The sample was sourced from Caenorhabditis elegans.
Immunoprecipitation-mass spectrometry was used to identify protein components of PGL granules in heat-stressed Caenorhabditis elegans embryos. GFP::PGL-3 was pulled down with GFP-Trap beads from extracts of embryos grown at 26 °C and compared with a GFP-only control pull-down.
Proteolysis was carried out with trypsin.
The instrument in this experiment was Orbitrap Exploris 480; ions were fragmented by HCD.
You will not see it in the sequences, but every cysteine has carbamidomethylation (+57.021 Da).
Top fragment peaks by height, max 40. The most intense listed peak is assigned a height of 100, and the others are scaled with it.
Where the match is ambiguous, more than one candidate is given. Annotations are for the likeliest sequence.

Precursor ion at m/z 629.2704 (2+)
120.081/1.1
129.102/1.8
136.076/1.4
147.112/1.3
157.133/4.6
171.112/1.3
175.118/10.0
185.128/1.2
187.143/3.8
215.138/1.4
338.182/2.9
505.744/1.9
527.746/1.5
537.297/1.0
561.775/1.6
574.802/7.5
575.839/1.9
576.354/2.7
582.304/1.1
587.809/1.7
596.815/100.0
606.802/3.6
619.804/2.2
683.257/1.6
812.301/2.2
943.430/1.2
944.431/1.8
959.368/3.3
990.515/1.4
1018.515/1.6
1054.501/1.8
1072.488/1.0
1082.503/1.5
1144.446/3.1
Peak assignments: 175.118 -> y1 | 338.182 -> y2 | 683.257 -> y5 | 812.301 -> y6 | 959.368 -> y7 | 1144.446 -> y9 | 171.112 -> b2 | 120.081 -> immonium F | 136.076 -> immonium Y
Best candidate: IGQFEDDDYR
Conf.: 0.99
Other contenders: -
Mods: none
Mass error: -3.7 ppm
Explained intensity: 15%
Backbone bonds with an ion: 7 of 9
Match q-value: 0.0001
Order not shown by the fragments: none